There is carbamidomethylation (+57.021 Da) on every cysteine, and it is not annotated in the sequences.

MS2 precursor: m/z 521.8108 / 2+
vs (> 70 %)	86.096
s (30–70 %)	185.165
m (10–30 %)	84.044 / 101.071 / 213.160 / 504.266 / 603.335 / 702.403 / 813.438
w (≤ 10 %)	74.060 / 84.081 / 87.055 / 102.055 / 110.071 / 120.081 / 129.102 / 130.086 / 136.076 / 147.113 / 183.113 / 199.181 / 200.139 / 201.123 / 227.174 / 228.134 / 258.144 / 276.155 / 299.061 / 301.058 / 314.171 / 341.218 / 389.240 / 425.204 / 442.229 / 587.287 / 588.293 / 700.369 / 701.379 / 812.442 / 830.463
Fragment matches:
y1: 147.11
y2: 276.16
y3: 389.24
y4: 504.27
y5: 603.34
y6: 702.40
y7: 830.46
b2: 213.16
b3: 341.22
y1-H2O: 129.10
y1-NH3: 130.09
y2-H2O: 258.14
y7-NH3: 813.44
a2: 185.17
VQ-CO internal: 200.14
VQ internal: 228.13
VVD internal: 314.17
QVVD internal: 442.23
immonium E-H2O: 84.04
immonium K-NH3: 84.08
immonium L/I: 86.10
immonium Q: 101.07
immonium E: 102.06
Suggested sequence: LVQVVDIEK
Match confidence: very strong, 99%
Modified residues: none
Error: +0.0 ppm
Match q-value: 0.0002
From protein: Chemotaxis protein CheV1 (cheV1, O24864)
Residues: 162-170
Organism: Helicobacter pylori
Measured neutral mass: 1041.607 Da
Order not fixed by the main ion series: L1-V2

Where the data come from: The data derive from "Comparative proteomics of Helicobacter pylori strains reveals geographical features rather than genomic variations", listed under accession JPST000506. Recorded for this sample: organism: Helicobacter pylori. The proteins had been digested by trypsin.